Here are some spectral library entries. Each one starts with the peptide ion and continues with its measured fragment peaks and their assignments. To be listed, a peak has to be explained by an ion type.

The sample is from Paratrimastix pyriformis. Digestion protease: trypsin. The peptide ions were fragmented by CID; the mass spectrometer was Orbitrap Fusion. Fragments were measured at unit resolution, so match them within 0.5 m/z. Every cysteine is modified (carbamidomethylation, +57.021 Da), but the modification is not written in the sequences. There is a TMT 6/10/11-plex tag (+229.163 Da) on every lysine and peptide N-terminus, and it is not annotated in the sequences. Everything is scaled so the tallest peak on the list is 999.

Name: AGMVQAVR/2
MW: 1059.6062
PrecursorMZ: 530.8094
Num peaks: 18
158.07 81 y1-17
175.16 424 y1
257.16 121 y2-17
273.31 99 a1
301.26 200 b1
328.18 104 y3-17
461.23 64 a3
473.22 77 y4
489.31 428 b3
521.84 679 p-18^2+
572.39 141 y5
588.27 345 b4
703.38 73 y6
716.35 555 b5
717.44 73 b5 iso1
760.32 619 y7
787.42 999 b6
886.58 924 b7
Match probability: 99%

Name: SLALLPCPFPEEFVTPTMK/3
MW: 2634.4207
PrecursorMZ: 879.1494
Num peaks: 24
376.33 67 y1
403.88 79 y5^2+
614.36 208 b4
615.42 69 b4 iso1
704.25 181 y10^2+
705.31 999 y4
727.56 666 b5
728.66 251 b5 iso1
792.71 89 b12^2+
806.41 576 y5
807.47 222 y5 iso1
826.90 229 y12^2+
865.86 91 b13^2+
905.51 131 y6
915.84 416 b14^2+
955.24 222 y14^2+
966.46 532 b15^2+
984.60 195 b7
985.65 114 b7 iso1
1052.66 56 y7
1103.56 59 y17^2+
1228.86 333 b9
1229.86 245 b9 iso1
1407.87 61 y10
Match probability: 99%

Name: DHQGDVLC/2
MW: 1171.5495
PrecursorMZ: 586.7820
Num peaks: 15
179.10 95 y1
292.24 176 y2
345.27 23 b1
391.75 309 b5^2+
441.23 999 b6^2+
482.21 90 b2
497.75 743 b7^2+
506.48 23 y4
577.96 174 p-18^2+
610.21 63 b3
691.25 37 y6
782.34 113 b5
881.43 332 b6
882.58 26 b6 iso1
994.65 230 b7
Match probability: 99%